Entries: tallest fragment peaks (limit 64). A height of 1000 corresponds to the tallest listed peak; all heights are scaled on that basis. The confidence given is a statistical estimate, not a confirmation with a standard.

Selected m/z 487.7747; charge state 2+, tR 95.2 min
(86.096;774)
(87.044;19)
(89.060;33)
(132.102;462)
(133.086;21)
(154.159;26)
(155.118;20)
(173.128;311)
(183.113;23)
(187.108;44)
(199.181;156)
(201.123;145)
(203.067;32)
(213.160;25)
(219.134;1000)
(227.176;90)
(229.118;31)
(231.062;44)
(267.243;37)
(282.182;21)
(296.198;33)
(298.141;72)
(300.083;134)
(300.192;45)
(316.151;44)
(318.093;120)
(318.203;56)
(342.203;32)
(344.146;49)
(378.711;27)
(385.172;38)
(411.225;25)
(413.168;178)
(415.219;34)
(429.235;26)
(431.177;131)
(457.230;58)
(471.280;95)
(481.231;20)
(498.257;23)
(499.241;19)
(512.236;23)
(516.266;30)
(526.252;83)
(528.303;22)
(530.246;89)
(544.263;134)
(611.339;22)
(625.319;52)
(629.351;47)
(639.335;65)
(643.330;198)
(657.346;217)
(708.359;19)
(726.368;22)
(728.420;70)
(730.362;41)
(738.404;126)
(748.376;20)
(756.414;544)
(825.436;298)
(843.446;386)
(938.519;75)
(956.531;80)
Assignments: y1 +I at 132.10, y2 +S at 219.13, y3 +V at 318.20, y7 at 748.38, b2 +LL at 227.18, b3 +D at 342.20, b4 +D at 457.23, b5 +S at 544.26, b6 +L at 657.35, b7 +V at 756.41, b8 +S at 843.45, y2-H2O at 201.12, y3-H2O at 300.19, y7-H2O at 730.36, b5-H2O at 526.25, b6-H2O at 639.34, b7-H2O at 738.40, b8-H2O at 825.44, a2 at 199.18, a4 at 429.24, a5 at 516.27, a6 at 629.35, a7 at 728.42, VS internal at 187.11, DS internal at 203.07, LV internal at 213.16, LD internal at 229.12, DD internal at 231.06, DSL-H2O internal at 298.14, DDS-H2O internal at 300.08, DSL internal at 316.15, DDS internal at 318.09, LDD internal at 344.15, DSLV internal at 415.22, LDDS internal at 431.18, imm. L/I at 86.10
Candidates:
  LLDDSLVSI	near certain, 99%
Modified residues: none
Chemical formula: C43H75N9O16
Monoisotopic mass: 973.5332 Da
Precursor mass error: +1.7 ppm
Matched intensity: 78%
Protein: Peroxiredoxin-5, mitochondrial (PRDX5, P30044)
Location: 164-172
Organism: Homo sapiens
Neutral mass: 973.535 Da
Order taken from the database: none

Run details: The sample under study is from Homo sapiens. Experimental condition: run type: fraction series; strain: SK-N-MC expressing HLA-A*02:01; material: cells; health: Ewing sarcoma; treatment: untreated; extract: HLA class I peptides (bb7.2 immunoprecipitation); fraction: 8. No enzymatic digestion preceded the measurement of these peptides. The measurements were made on Orbitrap Fusion.